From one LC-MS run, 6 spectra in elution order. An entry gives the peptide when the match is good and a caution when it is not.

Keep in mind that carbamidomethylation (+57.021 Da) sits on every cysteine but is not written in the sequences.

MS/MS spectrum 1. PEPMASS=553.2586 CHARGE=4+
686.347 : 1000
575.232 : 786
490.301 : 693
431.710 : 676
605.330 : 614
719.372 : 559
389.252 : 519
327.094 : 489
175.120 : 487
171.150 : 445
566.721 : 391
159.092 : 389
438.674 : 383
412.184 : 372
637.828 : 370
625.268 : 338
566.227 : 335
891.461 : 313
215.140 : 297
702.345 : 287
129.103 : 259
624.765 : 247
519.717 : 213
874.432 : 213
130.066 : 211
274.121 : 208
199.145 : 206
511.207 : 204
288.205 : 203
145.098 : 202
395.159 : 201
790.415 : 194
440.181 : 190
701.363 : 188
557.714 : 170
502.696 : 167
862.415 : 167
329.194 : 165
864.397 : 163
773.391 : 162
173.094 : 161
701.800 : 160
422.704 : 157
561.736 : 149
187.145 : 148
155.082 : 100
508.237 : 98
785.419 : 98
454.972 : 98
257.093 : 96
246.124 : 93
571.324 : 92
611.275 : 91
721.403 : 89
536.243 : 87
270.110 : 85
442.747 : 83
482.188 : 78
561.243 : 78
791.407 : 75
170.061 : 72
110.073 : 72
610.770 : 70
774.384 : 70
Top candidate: WSPHHN[+0.9840]CTQVATANDTTLR
Confidence in the match: 85%
Other candidates: WSPHHNCTQ[+0.9840]VATANDTTLR - 15%
Too few site-determining ions to place the modification firmly.
Calculated monoisotopic mass: 2208.9971 Da | Mass error: +3.7 ppm | Protein: EARP and GARP complex-interacting protein 1 (EIPR1, Q53HC9)
Explained peaks (best match):
| m/z | ion |
|---|---|
| 110.073 | immonium H |
| 145.098 | AT-CO internal |
| 155.082 | AT-H2O internal |
| 159.092 | immonium W |
| 173.094 | AT internal |
| 175.120 | y1 |
| 187.145 | TL-CO internal |
| 215.140 | TL internal |
| 246.124 | a2 |
| 274.121 | b2 |
| 288.205 | y2 |
| 389.252 | y3 |
| 490.301 | y4 |
| 502.696 | b8-NH3^2+ |
| 508.237 | b4 |
| 511.207 | b8^2+ |
| 566.227 | b9-H2O^2+ |
| 566.721 | b9-NH3^2+ |
| 575.232 | b9^2+ |
| 605.330 | y5 |
| 624.765 | b10^2+ |
| 625.268 | b10^2+ M+1 |
| 701.363 | y6-H2O |
| 701.800 | b12-H2O^2+ |
| 702.345 | y6-NH3 |
| 719.372 | y6 |
| 773.391 | y7-NH3 |
| 790.415 | y7 |
| 874.432 | y8-NH3 |
| 891.461 | y8 |

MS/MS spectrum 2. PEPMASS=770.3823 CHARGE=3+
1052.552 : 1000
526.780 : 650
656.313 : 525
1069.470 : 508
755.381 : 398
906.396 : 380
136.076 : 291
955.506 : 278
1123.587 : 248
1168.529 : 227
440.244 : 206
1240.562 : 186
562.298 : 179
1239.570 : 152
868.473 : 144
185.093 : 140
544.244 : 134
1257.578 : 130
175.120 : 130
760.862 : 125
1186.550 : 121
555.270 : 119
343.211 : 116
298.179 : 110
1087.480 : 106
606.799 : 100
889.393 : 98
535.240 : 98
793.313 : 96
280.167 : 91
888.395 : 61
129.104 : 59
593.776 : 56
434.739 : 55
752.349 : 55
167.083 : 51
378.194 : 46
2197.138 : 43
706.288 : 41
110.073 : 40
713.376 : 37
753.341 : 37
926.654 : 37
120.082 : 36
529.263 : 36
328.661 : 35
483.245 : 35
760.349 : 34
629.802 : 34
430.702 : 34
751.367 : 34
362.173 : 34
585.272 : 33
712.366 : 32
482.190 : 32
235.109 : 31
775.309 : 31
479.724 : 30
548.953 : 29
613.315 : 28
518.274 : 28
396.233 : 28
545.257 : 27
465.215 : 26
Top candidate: EPTGDSHSLYVAPSLVTDQHR
Confidence in the match: 99%
Calculated monoisotopic mass: 2308.1084 Da | Mass error: +7.2 ppm | Protein: Vacuolar protein sorting-associated protein 54 (VPS54, Q9P1Q0)
Explained peaks:
| m/z | ion |
|---|---|
| 110.073 | immonium H |
| 136.076 | immonium Y |
| 167.083 | PS-H2O internal |
| 175.120 | y1 |
| 185.093 | PS internal |
| 280.167 | PSL-H2O internal |
| 298.179 | PSL internal |
| 328.661 | y5^2+ |
| 378.194 | y6^2+ |
| 434.739 | y7^2+ |
| 440.244 | y3 |
| 482.190 | b5-H2O |
| 518.274 | y9-NH3^2+ |
| 526.780 | y9^2+ |
| 535.240 | b10-H2O^2+ |
| 544.244 | b10^2+ |
| 555.270 | y4 |
| 562.298 | y10^2+ |
| 593.776 | b11^2+ |
| 656.313 | y5 |
| 706.288 | b7-H2O |
| 755.381 | y6 |
| 793.313 | b8-H2O |
| 868.473 | y7 |
| 906.396 | b9-H2O |
| 955.506 | y8 |
| 1052.552 | y9 |
| 1069.470 | b10-H2O |
| 1087.480 | b10 |
| 1123.587 | y10 |
| 1168.529 | b11-H2O |
| 1186.550 | b11 |
| 1239.570 | b12-H2O |
| 1257.578 | b12 |

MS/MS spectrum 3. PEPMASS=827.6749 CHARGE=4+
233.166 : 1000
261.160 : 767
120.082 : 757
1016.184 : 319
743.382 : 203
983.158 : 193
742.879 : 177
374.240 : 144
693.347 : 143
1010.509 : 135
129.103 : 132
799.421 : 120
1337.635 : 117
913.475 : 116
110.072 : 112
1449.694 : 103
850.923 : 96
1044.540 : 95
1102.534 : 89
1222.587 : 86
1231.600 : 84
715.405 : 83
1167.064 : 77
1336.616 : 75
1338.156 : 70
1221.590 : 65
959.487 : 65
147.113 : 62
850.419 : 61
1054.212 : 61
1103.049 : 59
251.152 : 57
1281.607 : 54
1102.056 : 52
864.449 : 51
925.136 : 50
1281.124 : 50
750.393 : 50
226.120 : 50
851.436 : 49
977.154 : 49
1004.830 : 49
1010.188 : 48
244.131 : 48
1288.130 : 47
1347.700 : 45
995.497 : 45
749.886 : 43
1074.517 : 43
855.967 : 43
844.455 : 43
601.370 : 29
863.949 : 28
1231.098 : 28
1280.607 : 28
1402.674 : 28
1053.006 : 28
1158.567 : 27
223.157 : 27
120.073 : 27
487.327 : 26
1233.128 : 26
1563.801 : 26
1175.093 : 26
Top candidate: FLVGTQSLKYDNQIHIIDFDDENNIINK isolated at M+1
Confidence in the match: 85%
Calculated monoisotopic mass: 3305.6568 Da | Protein: EARP and GARP complex-interacting protein 1 (EIPR1, Q53HC9)
Explained peaks:
| m/z | ion |
|---|---|
| 110.072 | immonium H |
| 120.082 | immonium F |
| 129.103 | y1-H2O |
| 147.113 | y1 |
| 223.157 | IH-CO internal |
| 233.166 | a2 |
| 244.131 | y2-NH3 |
| 251.152 | IH internal |
| 261.160 | b2 |
| 374.240 | y3 |
| 487.327 | y4 |
| 601.370 | y5 |
| 715.405 | y6 |
| 844.455 | y7 |
| 850.419 | y14^2+ |
| 850.923 | y14^2+ M+1 |
| 863.949 | b15-H2O^2+ |
| 864.449 | b15-NH3^2+ |
| 959.487 | y8 |
| 983.158 | y25^3+ |
| 1016.184 | b26^3+ |
| 1074.517 | y9 |
| 1167.064 | y19^2+ |
| 1221.590 | y10 |
| 1222.587 | y20-NH3^2+ |
| 1231.098 | y20^2+ |
| 1231.600 | y20^2+ M+1 |
| 1288.130 | b22-NH3^2+ |
| 1336.616 | y11 |
| 1449.694 | y12 |

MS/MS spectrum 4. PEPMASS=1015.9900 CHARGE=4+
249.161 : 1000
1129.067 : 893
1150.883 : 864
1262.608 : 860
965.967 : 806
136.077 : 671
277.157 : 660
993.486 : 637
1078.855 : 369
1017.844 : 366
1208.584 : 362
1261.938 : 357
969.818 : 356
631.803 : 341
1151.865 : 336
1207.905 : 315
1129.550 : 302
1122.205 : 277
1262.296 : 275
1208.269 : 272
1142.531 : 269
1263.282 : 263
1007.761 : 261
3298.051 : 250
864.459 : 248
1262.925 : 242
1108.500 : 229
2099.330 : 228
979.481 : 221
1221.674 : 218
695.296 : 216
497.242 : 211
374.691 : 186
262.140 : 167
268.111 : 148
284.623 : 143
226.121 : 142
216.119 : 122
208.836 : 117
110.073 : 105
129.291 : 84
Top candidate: LYYGLSEGEAAGRPAGPDPLDPTDLNGAHFDPEVYLDK isolated at M+1
Confidence in the match: 60%
Explained peaks:
| m/z | ion |
|---|---|
| 110.073 | immonium H |
| 136.077 | immonium Y |
| 226.121 | PAG internal |
| 249.161 | a2 |
| 262.140 | y2 |
| 277.157 | b2 |
| 497.242 | b4 |
| 631.803 | y10^2+ |
| 965.967 | y17^2+ |
| 1078.855 | y31^3+ |
| 1150.883 | y33^3+ |
| 1261.938 | y36^3+ |
| 1262.608 | y10 |

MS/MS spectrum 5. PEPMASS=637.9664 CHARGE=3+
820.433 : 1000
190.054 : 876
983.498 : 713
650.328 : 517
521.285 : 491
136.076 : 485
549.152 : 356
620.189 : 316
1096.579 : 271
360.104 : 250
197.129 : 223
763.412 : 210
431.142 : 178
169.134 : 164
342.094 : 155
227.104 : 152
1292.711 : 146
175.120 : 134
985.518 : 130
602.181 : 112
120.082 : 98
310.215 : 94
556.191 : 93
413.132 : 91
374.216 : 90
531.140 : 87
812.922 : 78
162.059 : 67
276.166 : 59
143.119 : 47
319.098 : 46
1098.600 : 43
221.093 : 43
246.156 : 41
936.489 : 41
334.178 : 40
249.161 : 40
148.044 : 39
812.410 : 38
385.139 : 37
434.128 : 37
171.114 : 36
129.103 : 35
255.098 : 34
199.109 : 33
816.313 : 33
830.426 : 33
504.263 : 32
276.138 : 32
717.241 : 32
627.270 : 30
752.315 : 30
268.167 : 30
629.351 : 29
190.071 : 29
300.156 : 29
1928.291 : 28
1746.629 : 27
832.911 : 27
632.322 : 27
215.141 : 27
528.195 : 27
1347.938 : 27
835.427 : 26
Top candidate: [+42.0106]-M[+15.9949]EDDAPVIYGLEFQAR
Confidence in the match: 99%
Calculated monoisotopic mass: 1910.8720 Da | Mass error: +2.8 ppm | Protein: EARP and GARP complex-interacting protein 1 (EIPR1, Q53HC9)
Explained peaks:
| m/z | ion |
|---|---|
| 120.082 | immonium F |
| 136.076 | immonium Y |
| 143.119 | GL-CO internal |
| 162.059 | a1 |
| 169.134 | PV-CO internal |
| 171.114 | GL internal |
| 175.120 | y1 |
| 190.054 | b1 |
| 197.129 | PV internal |
| 221.093 | YG internal |
| 246.156 | y2 |
| 255.098 | b2-CH4SO |
| 268.167 | APV internal |
| 300.156 | GLE internal |
| 310.215 | PVI internal |
| 319.098 | b2 |
| 334.178 | IYG internal |
| 342.094 | EDD-H2O internal |
| 360.104 | EDD internal |
| 374.216 | y3 |
| 431.142 | EDDA internal |
| 434.128 | b3 |
| 504.263 | y4-NH3 |
| 521.285 | y4 |
| 531.140 | b4-H2O |
| 549.152 | b4 |
| 556.191 | b5-CH4SO |
| 602.181 | b5-H2O |
| 620.189 | b5 |
| 632.322 | y5-H2O |
| 650.328 | y5 |
| 717.241 | b6 |
| 752.315 | b7-CH4SO |
| 763.412 | y6 |
| 816.313 | b7 |
| 820.433 | y7 |
| 983.498 | y8 |
| 1096.579 | y9 |
| 1292.711 | y11 |

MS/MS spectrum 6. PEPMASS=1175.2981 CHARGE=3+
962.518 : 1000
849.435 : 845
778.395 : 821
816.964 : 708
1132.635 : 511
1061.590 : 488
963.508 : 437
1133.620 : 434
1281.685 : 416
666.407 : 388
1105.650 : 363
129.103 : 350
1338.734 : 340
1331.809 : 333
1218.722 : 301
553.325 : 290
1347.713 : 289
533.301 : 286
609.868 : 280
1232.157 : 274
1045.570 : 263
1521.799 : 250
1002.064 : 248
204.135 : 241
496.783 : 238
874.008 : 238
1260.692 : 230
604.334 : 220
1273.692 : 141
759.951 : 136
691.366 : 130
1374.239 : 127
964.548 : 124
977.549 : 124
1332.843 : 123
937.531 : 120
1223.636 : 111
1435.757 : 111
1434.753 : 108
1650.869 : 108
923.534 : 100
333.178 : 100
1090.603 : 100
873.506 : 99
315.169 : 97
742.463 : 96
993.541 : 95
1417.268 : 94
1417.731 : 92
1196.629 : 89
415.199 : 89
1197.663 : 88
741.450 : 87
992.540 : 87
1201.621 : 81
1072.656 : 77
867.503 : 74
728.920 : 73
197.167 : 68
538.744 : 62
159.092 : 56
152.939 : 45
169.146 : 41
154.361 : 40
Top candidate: KIISLADNHILLWDLQESSSQAVLASSASLEGK
Confidence in the match: 99%
Calculated monoisotopic mass: 3522.8570 Da | Mass error: +4.4 ppm | Protein: EARP and GARP complex-interacting protein 1 (EIPR1, Q53HC9)
Explained peaks:
| m/z | ion |
|---|---|
| 129.103 | y1-H2O |
| 159.092 | immonium W |
| 204.135 | y2 |
| 315.169 | y3-H2O |
| 333.178 | y3 |
| 415.199 | LWD internal |
| 496.783 | b9^2+ |
| 533.301 | y5 |
| 553.325 | b10^2+ |
| 604.334 | y6 |
| 609.868 | b11^2+ |
| 666.407 | b12^2+ |
| 691.366 | y7 |
| 741.450 | b7 |
| 778.395 | y8 |
| 816.964 | b14^2+ |
| 849.435 | y9 |
| 873.506 | b15^2+ |
| 937.531 | b16^2+ |
| 962.518 | y10 |
| 992.540 | b9 |
| 993.541 | b17-NH3^2+ |
| 1002.064 | b17^2+ |
| 1045.570 | b18^2+ |
| 1061.590 | y11 |
| 1105.650 | b10 |
| 1132.635 | y12 |
| 1196.629 | b21^2+ |
| 1201.621 | y23-NH3^2+ |
| 1218.722 | b11 |
| 1223.636 | b22-NH3^2+ |
| 1232.157 | b22^2+ |
| 1260.692 | y13 |
| 1281.685 | b23^2+ |
| 1331.809 | b12 |
| 1347.713 | y14 |
| 1417.268 | b26^2+ |
| 1417.731 | y15-NH3 |
| 1434.753 | y15 |
| 1435.757 | y15 M+1 |
| 1521.799 | y16 |

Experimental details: Organism(s): Homo sapiens. Digestion: trypsin. Fragmentation mode: HCD.